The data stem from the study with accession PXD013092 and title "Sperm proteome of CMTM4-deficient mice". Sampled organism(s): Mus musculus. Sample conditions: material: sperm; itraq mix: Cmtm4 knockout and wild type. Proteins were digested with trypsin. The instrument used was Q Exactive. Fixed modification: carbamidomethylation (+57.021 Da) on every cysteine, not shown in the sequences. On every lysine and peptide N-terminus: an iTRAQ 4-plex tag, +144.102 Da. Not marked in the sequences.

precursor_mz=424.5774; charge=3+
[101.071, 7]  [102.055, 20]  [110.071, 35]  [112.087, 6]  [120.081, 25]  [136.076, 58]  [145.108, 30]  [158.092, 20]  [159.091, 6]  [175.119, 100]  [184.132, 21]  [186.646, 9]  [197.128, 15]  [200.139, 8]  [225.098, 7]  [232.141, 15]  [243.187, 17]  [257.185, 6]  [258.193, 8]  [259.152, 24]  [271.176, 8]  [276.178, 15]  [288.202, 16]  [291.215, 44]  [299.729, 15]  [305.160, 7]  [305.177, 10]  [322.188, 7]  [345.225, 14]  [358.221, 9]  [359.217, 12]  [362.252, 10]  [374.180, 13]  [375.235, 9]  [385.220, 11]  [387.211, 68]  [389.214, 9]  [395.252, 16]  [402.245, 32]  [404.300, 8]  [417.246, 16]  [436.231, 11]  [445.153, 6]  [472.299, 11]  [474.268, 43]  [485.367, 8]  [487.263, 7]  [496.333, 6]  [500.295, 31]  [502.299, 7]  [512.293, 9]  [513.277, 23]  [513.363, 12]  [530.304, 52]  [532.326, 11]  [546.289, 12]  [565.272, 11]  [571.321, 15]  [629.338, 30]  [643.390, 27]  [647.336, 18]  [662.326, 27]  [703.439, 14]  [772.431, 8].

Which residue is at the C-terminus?
That is arginine (R).

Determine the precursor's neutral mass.
That works out to 1270.710 Da: (m/z − 1.00728) × 3.

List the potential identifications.
1. NQLEIQNLR	almost certain, 99%

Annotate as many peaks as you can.
y1 175.119
y2 288.202
y3 402.245
y4 530.304
y5 643.390
y6 772.431
b1 259.152
b2 387.211
b3 500.295
b4 629.338
y1-NH3 158.092
y2-NH3 271.176
y3-NH3 385.220
y4-H2O 512.293
y4-NH3 513.277
a2 359.217
a3 472.299
immonium Q 101.071
immonium E 102.055
immonium R-NH3 112.087
whole tag 145.108

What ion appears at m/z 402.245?
That peak, m/z 402.245, is y3: the last 3 residues (NLR), charge 1+.

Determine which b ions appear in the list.
b1, b2, b3 and b4.

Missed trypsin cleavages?
Zero.

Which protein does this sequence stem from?
Pyruvate dehydrogenase phosphatase regulatory subunit, mitochondrial (Pdpr, Q7TSQ8), residues 317 to 325.